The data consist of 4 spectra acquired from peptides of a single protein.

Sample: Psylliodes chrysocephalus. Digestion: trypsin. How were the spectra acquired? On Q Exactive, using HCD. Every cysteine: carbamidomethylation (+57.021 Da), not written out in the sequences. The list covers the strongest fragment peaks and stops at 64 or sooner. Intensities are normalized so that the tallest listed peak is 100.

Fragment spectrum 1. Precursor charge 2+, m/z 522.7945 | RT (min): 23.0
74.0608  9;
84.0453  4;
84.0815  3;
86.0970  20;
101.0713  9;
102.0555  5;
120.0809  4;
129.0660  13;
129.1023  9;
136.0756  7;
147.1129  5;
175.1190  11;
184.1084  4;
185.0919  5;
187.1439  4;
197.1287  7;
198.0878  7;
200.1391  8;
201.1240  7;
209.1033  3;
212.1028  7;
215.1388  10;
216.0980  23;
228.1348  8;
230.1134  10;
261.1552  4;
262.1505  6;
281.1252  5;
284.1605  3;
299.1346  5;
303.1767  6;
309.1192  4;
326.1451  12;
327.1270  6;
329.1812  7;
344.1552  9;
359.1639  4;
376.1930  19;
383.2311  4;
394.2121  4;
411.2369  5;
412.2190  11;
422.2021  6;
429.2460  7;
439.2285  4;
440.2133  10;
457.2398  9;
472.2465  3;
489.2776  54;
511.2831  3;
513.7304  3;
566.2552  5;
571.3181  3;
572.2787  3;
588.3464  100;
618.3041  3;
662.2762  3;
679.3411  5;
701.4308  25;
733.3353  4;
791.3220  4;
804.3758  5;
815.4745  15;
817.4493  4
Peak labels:
74.0608,T immonium
86.0970,L/I immonium
101.0713,a_2
129.0660,b_2
175.1190,y_1
198.0878,internal TN-H2O
200.1391,internal NI-CO
212.1028,b_3-H2O
216.0980,internal TN
228.1348,internal NI
230.1134,b_3
262.1505,y_2
326.1451,b_4-H2O
327.1270,b_4-NH3
329.1812,internal TNI
344.1552,b_4
359.1639,y_3-NH3
376.1930,y_3
429.2460,a_5
439.2285,b_5-H2O
440.2133,b_5-NH3
457.2398,b_5
472.2465,y_4-NH3
489.2776,y_4
571.3181,y_5-NH3
588.3464,y_5
701.4308,y_6
815.4745,y_7
Peptide matches:
1) GATNIVLNSR, high

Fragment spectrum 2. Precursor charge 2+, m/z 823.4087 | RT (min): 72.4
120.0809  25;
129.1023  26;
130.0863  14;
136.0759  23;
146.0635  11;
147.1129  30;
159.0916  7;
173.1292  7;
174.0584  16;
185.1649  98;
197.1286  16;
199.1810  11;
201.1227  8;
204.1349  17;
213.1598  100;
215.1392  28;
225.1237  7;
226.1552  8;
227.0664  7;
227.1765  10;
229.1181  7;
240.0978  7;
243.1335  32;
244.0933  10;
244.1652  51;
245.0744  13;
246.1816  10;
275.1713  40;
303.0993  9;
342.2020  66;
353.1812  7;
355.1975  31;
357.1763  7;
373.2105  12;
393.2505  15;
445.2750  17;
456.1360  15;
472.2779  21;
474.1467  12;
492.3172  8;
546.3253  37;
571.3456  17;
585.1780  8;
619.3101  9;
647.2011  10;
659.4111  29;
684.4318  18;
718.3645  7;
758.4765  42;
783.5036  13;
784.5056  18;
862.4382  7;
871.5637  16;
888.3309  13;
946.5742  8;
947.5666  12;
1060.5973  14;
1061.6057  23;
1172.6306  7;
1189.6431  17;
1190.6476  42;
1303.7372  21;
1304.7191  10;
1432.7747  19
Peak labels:
129.1023,y_1-H2O
130.0863,y_1-NH3
146.0635,a_1
147.1129,y_1
174.0584,b_1
204.1349,y_2
275.1713,y_3
303.0993,b_2
357.1763,internal DQI
445.2750,y_5
474.1467,internal EDND
546.3253,y_6
647.2011,b_5
659.4111,y_7
758.4765,y_8
871.5637,y_9
888.3309,b_7
Peptide matches:
1) [Acetyl]-MEDNDQIVITGIAGK, high
Further peaks fit a co-eluting peptide: VLEIENYVLVVEPK, charge 2, m/z 822.47; its peaks: b_2 213.1598, y_2 244.1652, b_3 342.2020, y_3 373.2105, y_4 472.2779, y_5 571.3456, y_6 684.4318, y_9 1060.5973, y_10 1189.6431

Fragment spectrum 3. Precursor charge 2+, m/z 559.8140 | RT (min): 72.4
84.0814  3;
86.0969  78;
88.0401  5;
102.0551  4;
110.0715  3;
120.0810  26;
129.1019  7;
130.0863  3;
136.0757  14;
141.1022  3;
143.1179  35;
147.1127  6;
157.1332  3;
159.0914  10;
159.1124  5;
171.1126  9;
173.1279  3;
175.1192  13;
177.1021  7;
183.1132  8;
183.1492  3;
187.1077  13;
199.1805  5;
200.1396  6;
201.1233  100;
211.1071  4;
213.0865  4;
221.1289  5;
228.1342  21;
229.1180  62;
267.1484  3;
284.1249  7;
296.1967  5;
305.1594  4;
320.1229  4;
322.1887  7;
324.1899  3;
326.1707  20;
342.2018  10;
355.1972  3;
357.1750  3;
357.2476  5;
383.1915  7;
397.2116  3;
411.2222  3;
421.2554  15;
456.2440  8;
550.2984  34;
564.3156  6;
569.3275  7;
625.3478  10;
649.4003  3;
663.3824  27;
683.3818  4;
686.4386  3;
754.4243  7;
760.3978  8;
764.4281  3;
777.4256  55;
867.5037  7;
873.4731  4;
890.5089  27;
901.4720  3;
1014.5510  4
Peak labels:
86.0969,L/I immonium
88.0401,a_1
102.0551,E immonium
120.0810,F immonium
175.1192,y_1
200.1396,internal LN-CO
201.1233,a_2
211.1071,b_2-H2O
228.1342,internal LN
229.1180,b_2
305.1594,y_2-NH3
322.1887,y_2
324.1899,b_3-H2O
342.2018,b_3
357.1750,internal NIE
421.2554,y_3
456.2440,b_4
550.2984,y_4
569.3275,b_5
663.3824,y_5
760.3978,y_6-NH3
777.4256,y_6
890.5089,y_7
Peptide matches:
1) DLLNIEVFR, high

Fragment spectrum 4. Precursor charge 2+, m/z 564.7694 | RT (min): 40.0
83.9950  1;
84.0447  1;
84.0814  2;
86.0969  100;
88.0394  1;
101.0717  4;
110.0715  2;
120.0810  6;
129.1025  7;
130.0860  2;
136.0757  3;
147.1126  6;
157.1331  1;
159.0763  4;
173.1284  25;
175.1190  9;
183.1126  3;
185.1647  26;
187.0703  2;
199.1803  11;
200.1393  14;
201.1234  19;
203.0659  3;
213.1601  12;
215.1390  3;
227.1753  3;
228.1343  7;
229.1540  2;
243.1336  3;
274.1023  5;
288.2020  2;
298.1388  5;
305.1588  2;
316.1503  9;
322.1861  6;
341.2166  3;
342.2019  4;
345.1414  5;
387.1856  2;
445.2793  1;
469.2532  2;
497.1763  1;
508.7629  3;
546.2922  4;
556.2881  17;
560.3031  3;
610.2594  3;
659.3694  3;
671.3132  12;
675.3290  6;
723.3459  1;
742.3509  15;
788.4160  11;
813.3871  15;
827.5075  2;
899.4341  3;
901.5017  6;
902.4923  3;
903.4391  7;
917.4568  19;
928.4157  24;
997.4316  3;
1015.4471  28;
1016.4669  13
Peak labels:
86.0969,L/I immonium
88.0394,D immonium
120.0810,F immonium
159.0763,internal DA-CO
173.1284,a_2
175.1190,y_1
183.1126,b_2-H2O
187.0703,internal DA
201.1234,b_2
203.0659,internal SD
274.1023,internal SDA
298.1388,b_3-H2O
305.1588,y_2-NH3
316.1503,b_3
322.1861,y_2
345.1414,internal SDAA
387.1856,b_4
469.2532,y_3
556.2881,y_4
671.3132,y_5
742.3509,y_6
813.3871,y_7
928.4157,y_8
997.4316,y_9-H2O
1015.4471,y_9
Peptide matches:
1) ISDAADSFFR, high

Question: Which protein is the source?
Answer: Fatty acid synthase (PSYICH_LOCUS3221, A0A9P0G9W7).